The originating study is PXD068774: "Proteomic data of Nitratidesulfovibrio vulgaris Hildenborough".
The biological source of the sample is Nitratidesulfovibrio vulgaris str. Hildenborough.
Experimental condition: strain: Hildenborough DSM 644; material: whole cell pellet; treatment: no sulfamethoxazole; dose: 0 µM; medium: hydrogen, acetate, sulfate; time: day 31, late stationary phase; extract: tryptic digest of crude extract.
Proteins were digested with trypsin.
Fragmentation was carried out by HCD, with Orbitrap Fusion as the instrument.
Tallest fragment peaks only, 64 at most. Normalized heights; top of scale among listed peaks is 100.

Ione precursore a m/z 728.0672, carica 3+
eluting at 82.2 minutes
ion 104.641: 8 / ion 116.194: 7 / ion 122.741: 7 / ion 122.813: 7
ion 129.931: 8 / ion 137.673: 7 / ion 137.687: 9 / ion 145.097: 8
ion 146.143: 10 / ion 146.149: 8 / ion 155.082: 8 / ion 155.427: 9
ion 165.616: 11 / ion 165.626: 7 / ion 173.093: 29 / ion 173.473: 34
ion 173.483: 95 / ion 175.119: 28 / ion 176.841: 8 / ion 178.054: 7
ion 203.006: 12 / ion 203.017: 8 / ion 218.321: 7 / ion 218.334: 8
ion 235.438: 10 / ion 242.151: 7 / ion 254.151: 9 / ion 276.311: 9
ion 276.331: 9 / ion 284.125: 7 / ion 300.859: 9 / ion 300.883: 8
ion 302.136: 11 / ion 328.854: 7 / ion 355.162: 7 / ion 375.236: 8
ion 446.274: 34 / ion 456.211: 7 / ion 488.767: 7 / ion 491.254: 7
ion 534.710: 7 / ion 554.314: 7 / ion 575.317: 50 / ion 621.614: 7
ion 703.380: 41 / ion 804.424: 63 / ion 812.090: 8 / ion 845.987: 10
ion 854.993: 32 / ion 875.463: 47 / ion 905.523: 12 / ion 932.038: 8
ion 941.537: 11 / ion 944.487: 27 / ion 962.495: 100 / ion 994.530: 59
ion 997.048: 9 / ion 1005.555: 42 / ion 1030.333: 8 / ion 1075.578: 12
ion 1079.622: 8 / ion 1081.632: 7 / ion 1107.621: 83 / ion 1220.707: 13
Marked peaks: y_9 = 962.495; b_11 = 1107.621; y_7 = 804.424; b_10 = 994.530; y_5 = 575.317; y_8 = 875.463; y_19++ = 1005.555; y_6 = 703.380; y_4 = 446.274; y_16++ = 854.993; b_2 = 173.093; y_1 = 175.119; y_9-H2O = 944.487; b_12 = 1220.707; y_17++ = 905.523; y_10 = 1075.578; b_3 = 302.136; y_16-H2O++ = 845.987; y_19-NH3++ = 997.048; b_2-H2O = 155.082; a_11 = 1079.622; y_18-H2O++ = 932.038; y_3 = 375.236; a_2 = 145.097; b_5-H2O = 456.211; b_11++ = 554.314; b_4-H2O = 355.162; b_3-H2O = 284.125; b_10-H2O++ = 488.767
Assignment: ATEATPRPVALLSATQEASLR
Chance of being right: 99%
Not ruled out: -
Modified residues: none
Molecular formula: C93H160N28O32
Precursor error: +2.0 ppm
Explained intensity: 66%
Bond coverage: 14 of 20
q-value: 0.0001
Residues the ladder does not order: A1-T2, P6-A10, S19-L20